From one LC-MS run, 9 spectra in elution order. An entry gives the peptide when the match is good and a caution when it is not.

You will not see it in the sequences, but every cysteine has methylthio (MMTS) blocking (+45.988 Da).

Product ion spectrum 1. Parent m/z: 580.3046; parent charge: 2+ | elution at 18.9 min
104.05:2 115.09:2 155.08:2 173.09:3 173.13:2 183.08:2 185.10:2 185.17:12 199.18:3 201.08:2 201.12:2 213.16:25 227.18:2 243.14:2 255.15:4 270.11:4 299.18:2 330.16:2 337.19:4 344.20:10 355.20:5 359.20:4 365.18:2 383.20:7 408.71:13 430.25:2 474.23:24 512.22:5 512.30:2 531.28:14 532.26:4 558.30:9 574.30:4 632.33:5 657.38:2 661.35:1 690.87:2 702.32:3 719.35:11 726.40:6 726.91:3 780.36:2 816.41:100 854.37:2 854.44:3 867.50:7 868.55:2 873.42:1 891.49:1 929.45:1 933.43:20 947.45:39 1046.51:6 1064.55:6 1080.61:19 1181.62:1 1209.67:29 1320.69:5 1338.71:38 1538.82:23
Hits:
- IVMPSTPSEAK 0.95
Error: -0.7 ppm
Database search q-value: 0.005
Neutral mass: 1158.595 Da
Ions assigned: 531.28 y5, 632.33 y6, 719.35 y7, 816.41 y8, 408.71 y8++, 947.45 y9, 474.23 y9++, 1046.51 y10, 213.16 b2, 344.20 b3, 726.40 b7, 201.12 y2-NH3, 330.16 y3-NH3, 702.32 y7-NH3, 929.45 y9-H2O, 185.17 a2, 173.09 int EA-CO, 183.08 int EA-H2O, 185.10 int PS, 201.08 int EA, 383.20 int PSTP, 104.05 Imm-M

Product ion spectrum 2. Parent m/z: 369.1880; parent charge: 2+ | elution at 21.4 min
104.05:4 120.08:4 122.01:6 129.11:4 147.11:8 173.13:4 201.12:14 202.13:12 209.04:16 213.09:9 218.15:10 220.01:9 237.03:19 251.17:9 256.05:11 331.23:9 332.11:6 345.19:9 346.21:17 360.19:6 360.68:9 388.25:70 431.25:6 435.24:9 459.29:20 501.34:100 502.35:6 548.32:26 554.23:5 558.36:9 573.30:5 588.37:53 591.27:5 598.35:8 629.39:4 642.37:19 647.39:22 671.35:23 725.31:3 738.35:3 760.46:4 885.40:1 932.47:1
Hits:
- CSLGLAK 0.95
Error: +0.4 ppm
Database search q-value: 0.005
Neutral mass: 736.361 Da
Ions assigned: 147.11 y1, 218.15 y2, 331.23 y3, 388.25 y4, 501.34 y5, 251.17 y5++, 588.37 y6, 237.03 b2, 591.27 b6, 201.12 y2-NH3, 332.11 b3-H2O, 122.01 a1, 209.04 a2, 360.19 precursor-H2O++, 360.68 precursor-NH3++

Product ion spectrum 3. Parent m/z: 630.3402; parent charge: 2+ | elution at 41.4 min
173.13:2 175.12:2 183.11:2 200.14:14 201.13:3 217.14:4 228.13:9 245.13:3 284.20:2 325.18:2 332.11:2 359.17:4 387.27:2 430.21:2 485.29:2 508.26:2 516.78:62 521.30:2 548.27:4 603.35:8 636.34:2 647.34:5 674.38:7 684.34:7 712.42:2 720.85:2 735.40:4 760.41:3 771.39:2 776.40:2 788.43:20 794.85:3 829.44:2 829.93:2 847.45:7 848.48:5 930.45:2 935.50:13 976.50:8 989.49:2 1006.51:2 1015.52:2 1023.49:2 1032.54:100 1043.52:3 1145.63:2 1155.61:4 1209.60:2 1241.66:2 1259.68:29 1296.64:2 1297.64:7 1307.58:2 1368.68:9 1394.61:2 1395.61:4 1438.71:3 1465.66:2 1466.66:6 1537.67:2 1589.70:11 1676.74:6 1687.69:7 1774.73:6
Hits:
- NLPFNASEVLR 0.98
Error: -0.9 ppm
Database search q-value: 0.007
Neutral mass: 1258.666 Da
Ions assigned: 175.12 y1, 387.27 y3, 603.35 y5, 674.38 y6, 788.43 y7, 935.50 y8, 1032.54 y9, 516.78 y9++, 1145.63 y10, 228.13 b2, 325.18 b3, 771.39 y7-NH3, 1015.52 y9-NH3, 508.26 y9-NH3++, 200.14 a2, 1259.68 precursor, 217.14 int PF-CO, 245.13 int PF, 359.17 int PFN, 430.21 int PFNA

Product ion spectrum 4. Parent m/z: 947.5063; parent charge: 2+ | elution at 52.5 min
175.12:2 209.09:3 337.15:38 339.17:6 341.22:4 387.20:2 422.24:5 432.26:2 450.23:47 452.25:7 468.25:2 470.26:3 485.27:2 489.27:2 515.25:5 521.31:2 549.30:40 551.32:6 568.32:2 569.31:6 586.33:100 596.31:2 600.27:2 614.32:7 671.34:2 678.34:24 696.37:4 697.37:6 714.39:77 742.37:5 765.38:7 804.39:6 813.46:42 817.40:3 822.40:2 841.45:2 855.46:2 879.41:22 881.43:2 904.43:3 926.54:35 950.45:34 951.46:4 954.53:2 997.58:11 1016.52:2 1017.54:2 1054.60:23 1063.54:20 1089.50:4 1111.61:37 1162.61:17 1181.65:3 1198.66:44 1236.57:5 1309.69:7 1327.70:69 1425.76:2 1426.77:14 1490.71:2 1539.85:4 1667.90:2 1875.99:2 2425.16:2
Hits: no peptide assigned
Neutral mass: 1892.998 Da

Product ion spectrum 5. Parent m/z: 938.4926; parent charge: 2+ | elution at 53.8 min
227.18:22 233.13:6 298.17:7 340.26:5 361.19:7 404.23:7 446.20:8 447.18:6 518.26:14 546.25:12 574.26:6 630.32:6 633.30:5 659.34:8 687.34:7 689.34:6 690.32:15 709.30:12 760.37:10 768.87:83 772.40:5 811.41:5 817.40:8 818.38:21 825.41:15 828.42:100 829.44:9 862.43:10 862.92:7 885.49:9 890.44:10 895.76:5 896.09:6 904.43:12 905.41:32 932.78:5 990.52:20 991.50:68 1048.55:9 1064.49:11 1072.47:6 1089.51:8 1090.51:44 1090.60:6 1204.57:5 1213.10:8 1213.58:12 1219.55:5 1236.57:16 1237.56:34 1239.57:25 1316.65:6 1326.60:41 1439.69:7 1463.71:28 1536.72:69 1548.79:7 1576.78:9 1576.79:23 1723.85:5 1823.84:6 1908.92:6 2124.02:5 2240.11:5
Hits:
- LLIPLSCVYPTQAQQR 0.99
Error: -2.1 ppm
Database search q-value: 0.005
Neutral mass: 1874.971 Da
Ions assigned: 630.32 y5, 828.42 y7, 991.50 y8, 1239.57 y10, 1326.60 y11, 1439.69 y12, 1536.72 y13, 768.87 y13++, 825.41 y14++, 227.18 b2, 340.26 b3, 885.49 b8, 1048.55 b9, 811.41 y7-NH3, 760.37 y13-NH3++, 298.17 int PLS, 546.25 int PLSCV, 709.30 int PLSCVY

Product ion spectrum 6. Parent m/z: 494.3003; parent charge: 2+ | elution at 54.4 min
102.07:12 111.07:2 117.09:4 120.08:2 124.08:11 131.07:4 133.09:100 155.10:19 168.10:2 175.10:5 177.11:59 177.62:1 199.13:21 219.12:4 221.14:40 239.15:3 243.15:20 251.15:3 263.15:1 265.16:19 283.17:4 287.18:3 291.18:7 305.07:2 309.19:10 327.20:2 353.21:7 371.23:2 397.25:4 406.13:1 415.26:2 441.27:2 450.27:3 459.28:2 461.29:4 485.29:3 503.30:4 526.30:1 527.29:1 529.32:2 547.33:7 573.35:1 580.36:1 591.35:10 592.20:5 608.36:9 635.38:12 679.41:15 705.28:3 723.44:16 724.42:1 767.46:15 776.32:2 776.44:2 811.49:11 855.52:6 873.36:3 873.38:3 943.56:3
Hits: unidentified
Neutral mass: 986.586 Da

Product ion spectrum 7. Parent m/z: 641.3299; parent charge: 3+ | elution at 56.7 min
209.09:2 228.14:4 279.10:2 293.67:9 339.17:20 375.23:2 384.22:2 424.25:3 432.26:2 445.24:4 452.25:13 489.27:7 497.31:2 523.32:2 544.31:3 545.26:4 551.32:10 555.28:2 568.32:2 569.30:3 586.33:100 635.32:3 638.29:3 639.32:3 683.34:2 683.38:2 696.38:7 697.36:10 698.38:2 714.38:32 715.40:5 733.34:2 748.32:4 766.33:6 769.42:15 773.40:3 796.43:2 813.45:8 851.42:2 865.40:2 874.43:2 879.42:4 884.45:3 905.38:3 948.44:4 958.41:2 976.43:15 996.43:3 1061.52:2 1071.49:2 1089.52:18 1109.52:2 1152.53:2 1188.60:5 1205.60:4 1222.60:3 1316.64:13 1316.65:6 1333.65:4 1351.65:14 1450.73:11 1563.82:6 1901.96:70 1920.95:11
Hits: unknown
Neutral mass: 1920.968 Da

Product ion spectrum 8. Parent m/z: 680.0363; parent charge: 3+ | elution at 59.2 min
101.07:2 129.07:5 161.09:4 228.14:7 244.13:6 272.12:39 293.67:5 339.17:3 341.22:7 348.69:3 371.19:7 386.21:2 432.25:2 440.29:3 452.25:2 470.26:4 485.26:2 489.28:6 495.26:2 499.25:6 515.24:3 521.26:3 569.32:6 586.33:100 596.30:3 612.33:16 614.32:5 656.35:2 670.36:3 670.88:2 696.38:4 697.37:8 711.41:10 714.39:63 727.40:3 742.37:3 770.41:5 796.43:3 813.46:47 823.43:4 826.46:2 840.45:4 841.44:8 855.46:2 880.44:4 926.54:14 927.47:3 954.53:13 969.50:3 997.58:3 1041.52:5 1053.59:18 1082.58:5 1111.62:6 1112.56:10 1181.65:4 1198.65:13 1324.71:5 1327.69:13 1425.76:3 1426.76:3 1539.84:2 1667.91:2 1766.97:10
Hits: no reliable match
Neutral mass: 2037.087 Da

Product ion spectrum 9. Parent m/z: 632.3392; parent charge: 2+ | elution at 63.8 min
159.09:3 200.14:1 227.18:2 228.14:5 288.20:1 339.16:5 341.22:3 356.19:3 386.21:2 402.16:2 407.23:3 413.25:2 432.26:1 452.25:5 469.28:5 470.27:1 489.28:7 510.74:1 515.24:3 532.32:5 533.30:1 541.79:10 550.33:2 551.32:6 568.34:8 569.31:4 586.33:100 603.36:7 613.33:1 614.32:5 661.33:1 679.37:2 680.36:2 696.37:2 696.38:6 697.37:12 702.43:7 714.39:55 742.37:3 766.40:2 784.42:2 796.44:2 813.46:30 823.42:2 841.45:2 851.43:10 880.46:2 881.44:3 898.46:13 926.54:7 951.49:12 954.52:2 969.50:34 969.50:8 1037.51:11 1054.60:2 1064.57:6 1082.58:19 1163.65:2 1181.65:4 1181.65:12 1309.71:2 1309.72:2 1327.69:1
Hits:
- LLWCVAPFLR 0.90
Error: -2.3 ppm
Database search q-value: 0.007
Neutral mass: 1262.664 Da
Ions assigned: 288.20 y2, 532.32 y4, 603.36 y5, 702.43 y6, 851.43 y7, 1037.51 y8, 227.18 b2, 413.25 b3, 661.33 b5, 586.33 y5-NH3, 510.74 y8-NH3++, 159.09 Imm-W

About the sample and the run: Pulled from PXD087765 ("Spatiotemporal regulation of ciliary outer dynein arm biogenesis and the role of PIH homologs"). Material from Trypanosoma brucei was analysed. Proteins were proteolysed with trypsin. Acquired on TripleTOF 5600.